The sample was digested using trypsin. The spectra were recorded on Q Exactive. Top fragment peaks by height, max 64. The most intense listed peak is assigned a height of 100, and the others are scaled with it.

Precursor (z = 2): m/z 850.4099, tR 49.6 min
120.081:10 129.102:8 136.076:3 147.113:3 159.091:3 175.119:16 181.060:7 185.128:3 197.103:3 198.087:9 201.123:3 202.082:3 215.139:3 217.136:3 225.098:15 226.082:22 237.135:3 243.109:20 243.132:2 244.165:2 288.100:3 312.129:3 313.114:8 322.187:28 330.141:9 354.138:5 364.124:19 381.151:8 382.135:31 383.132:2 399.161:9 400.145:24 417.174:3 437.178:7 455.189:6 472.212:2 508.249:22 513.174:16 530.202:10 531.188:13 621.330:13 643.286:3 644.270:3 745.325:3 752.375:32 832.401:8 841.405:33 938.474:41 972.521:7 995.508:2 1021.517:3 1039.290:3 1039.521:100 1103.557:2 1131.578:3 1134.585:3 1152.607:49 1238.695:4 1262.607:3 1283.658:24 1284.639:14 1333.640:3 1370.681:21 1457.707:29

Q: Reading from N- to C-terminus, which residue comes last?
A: R, arginine.

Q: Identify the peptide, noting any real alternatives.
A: QNSSMITSVMLGEFR
Conf.: 99%

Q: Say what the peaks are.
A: immonium F = 120.081; y1 = 175.119; int. NS = 202.082; int. IT = 215.139; b2-H2O = 225.098; b2-NH3 = 226.082; b2 = 243.109; b3-H2O = 312.129; b3-NH3 = 313.114; y2 = 322.187; b3 = 330.141; b4-H2O = 399.161; b4-NH3 = 400.145; b4 = 417.174; y4 = 508.249; b5-H2O = 530.202; b5-NH3 = 531.188; y5 = 621.330; b6-H2O = 643.286; b6-NH3 = 644.270; b7-NH3 = 745.325; y6 = 752.375; prec-H2O++ = 841.405; y8 = 938.474; y9-H2O = 1021.517; y9 = 1039.521; y10-H2O = 1134.585; y10 = 1152.607; y11 = 1283.658; y12 = 1370.681; y13 = 1457.707

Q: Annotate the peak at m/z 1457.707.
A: m/z 1457.707 is y13: the last 13 residues (SSMITSVMLGEFR), charge 1+.

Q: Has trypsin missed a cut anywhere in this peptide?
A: Count: 0.

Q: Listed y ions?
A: y1, y2, y4, y5, y6, y8, y9, y10, y11, y12 and y13.